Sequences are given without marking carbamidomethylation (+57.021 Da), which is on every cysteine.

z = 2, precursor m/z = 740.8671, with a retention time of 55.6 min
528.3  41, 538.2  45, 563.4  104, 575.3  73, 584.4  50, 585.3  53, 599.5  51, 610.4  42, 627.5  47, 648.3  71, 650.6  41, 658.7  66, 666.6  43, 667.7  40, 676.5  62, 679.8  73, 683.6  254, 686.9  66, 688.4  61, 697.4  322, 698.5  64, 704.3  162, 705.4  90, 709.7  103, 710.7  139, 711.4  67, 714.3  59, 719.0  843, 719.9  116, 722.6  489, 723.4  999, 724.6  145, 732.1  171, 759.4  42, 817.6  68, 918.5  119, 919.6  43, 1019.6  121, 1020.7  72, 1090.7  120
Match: FNEATTLENSNLK
ID confidence: 99%
Modifications: none
Theoretical neutral mass: 1479.7205 Da
Precursor mass error: -0.6 ppm
Explained intensity: 20%
Cleavages seen: 7 of 12
Protein: Inosose isomerase (iolI, P42419)
Taxon: Bacillus subtilis
Neutral mass: 1479.720 Da
Termini: one end was not made by the enzyme
Stretches of unproven order: F1-N2, N9-K13
Fragment ions: 732.1 parent-H2O²⁺; 704.3 y6; 1019.6 y9; 1090.7 y10; 918.5 y8; 563.4 b5; 705.4 y6 isotope; 575.3 y5; 817.6 y7; 919.6 y8 isotope; 759.4 b7-H2O; 610.4 y11²⁺

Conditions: The sample derives from Bacillus subtilis subsp. subtilis str. 168. Experimental condition: strain: 168 trp+; material: cells; extract: Lys-C digest; method: LTQ Orbitrap Elite, CID. MS2 fragmentation method: CID. Expect fragment mass errors of up to 0.5 m/z.